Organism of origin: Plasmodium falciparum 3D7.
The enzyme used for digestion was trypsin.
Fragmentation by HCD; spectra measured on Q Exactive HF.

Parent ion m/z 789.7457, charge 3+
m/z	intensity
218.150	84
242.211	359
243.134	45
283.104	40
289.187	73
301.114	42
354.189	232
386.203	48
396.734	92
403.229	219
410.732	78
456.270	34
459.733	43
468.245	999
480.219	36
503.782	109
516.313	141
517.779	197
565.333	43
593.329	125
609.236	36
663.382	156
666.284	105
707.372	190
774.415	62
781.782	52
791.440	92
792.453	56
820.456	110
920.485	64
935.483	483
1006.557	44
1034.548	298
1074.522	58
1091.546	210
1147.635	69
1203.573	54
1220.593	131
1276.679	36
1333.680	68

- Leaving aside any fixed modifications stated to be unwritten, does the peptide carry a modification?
  None to report.

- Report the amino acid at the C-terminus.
  Lysine (K).

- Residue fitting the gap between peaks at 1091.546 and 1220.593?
  The gap comes to 129.047. The residue that fits is glutamate (E), residue mass 129.043.

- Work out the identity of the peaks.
    468.245 b8^2+
  935.483 b8
  1034.548 b9
  354.189 b6^2+
  403.229 y4
  1091.546 y10
  517.779 b9^2+
  707.372 b6
  663.382 y6
  516.313 y5
  1220.593 y11
  593.329 b5
  820.456 b7
  791.440 y7
  218.150 y2
  410.732 b7^2+
  289.187 y3
  1147.635 b10
  1333.680 b12
  920.485 y8
  774.415 y7-17
  1074.522 y10-17
  792.453 a7
  1203.573 y11-17
  386.203 y4-17
  243.134 int. LE
  459.733 b8-17^2+
  301.114 int. EGN
  283.104 int. EGN-18
  1276.679 b11
  480.219 int. HNID

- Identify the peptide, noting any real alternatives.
  RLGEHNIDVLEGNEQFINAAK
Confidence: 90%

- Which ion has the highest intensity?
  m/z 468.245 corresponds to b8^2+, i.e. the first 8 residues (RLGEHNID), charge 2+.

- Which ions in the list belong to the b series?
  b5, b6, b7, b8, b9, b10, b11 and b12.

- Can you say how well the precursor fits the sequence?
  Error in ppm: +7.3 (calculated m/z 789.7399).